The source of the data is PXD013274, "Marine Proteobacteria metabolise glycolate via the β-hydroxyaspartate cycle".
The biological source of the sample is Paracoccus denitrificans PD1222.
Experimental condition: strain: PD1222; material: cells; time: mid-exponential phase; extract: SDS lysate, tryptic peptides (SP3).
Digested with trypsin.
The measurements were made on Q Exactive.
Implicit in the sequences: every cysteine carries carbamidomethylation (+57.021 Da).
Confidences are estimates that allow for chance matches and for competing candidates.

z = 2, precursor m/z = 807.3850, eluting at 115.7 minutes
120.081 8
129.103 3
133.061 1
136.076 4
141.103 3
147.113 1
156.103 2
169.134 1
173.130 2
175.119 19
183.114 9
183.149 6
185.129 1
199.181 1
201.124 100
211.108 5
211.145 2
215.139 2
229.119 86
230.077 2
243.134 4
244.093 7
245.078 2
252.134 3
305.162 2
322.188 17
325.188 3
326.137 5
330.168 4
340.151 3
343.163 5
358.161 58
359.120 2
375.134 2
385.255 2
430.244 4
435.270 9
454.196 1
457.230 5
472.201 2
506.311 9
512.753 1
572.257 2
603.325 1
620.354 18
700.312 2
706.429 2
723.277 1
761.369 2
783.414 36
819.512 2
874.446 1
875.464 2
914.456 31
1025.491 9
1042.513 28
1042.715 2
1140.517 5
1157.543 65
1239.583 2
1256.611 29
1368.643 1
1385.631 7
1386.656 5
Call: DLEVDQMYNALFR (0.99)
PTMs: none; Precursor error: -0.1 ppm; Intensity explained: 88%; Bonds covered: 11 of 12; Source protein: Phosphate-specific transport system accessory protein PhoU (Pden_4326, A1BA46); Observed mass: 1612.755 Da; Residues whose order the peaks leave open: D1-L2
Fragment annotation:
120.081 8 F immonium
129.103 3 ?
133.061 1 ?
136.076 4 Y immonium
141.103 3 ?
147.113 1 ?
156.103 2 ?
169.134 1 ?
173.130 2 ?
175.119 19 y1+
183.114 9 ?
183.149 6 ?
185.129 1 int. AL
199.181 1 ?
201.124 100 a2+
211.108 5 b2-H2O+
211.145 2 ?
215.139 2 int. LE-CO
229.119 86 b2+
230.077 2 ?
243.134 4 int. LE
244.093 7 int. DQ
245.078 2 ?
252.134 3 ?
305.162 2 y2-NH3+
322.188 17 y2+
325.188 3 ?
326.137 5 ?
330.168 4 a3+
340.151 3 b3-H2O+
343.163 5 int. VDQ
358.161 58 b3+
359.120 2 ?
375.134 2 int. DQM
385.255 2 ?
430.244 4 ?
435.270 9 y3+
454.196 1 ?
457.230 5 b4+
472.201 2 int. EVDQ
506.311 9 y4+
512.753 1 ?
572.257 2 b5+
603.325 1 y5-NH3+
620.354 18 y5+
700.312 2 b6+
706.429 2 ?
723.277 1 ?
761.369 2 ?
783.414 36 y6+
819.512 2 ?
874.446 1 ?
875.464 2 ?
914.456 31 y7+
1025.491 9 y8-NH3+
1042.513 28 y8+
1042.715 2 ?
1140.517 5 y9-NH3+
1157.543 65 y9+
1239.583 2 y10-NH3+
1256.611 29 y10+
1368.643 1 ?
1385.631 7 ?
1386.656 5 ?